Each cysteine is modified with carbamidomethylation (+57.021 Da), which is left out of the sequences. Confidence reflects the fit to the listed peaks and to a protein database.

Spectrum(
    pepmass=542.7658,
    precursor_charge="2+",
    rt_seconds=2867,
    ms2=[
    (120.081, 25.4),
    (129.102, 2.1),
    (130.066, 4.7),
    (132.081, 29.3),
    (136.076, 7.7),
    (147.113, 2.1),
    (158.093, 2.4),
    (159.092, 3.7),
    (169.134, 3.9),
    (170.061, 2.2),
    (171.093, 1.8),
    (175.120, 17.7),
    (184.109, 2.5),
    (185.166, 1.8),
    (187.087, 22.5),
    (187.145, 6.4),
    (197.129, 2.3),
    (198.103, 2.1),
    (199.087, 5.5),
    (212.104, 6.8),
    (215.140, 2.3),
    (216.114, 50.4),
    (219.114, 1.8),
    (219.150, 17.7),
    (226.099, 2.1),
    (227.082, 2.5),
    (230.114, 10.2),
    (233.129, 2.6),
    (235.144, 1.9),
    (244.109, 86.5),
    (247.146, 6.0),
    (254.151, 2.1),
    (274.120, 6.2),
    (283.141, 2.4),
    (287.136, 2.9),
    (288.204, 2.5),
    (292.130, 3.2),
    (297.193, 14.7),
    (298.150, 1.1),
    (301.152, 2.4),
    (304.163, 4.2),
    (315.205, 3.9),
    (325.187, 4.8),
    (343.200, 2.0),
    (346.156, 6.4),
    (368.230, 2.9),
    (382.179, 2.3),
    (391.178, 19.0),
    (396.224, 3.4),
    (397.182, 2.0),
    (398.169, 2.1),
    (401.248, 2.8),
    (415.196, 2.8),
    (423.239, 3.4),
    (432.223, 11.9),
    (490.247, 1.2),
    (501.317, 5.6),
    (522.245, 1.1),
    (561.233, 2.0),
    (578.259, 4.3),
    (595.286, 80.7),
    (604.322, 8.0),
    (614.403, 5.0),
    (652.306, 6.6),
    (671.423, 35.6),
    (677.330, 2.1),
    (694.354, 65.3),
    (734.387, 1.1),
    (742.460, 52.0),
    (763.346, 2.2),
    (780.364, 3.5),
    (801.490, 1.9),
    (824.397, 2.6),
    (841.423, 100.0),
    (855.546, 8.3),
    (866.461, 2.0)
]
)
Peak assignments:
841.42  y6
244.11  b2
595.29  y4
694.35  y5
216.11  a2
120.08  imm F
391.18  b3
175.12  y1
219.15  internal FV-CO
432.22  y3
136.08  imm Y
247.15  internal FV
578.26  y4-NH3
304.16  y2
159.09  imm W
292.13  internal YQ
287.14  y2-NH3
415.20  y3-NH3
824.40  y6-NH3
158.09  y1-NH3
677.33  y5-NH3
226.10  b2-H2O
490.25  b4
298.15  y4^2+
Interpretation: GWFVYQQ(deam)R
Confidence: 99%
Chemical formula: C52H69N13O13 | Calculated mass: 1083.5138 Da | Intensity explained: 62% | Bond coverage: 6 of 7 | Species: Homo sapiens | Residues whose order the peaks leave open: G1-W2

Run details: The sample material stems from Homo sapiens. Digestion protease: trypsin. Peptide fragmentation: HCD.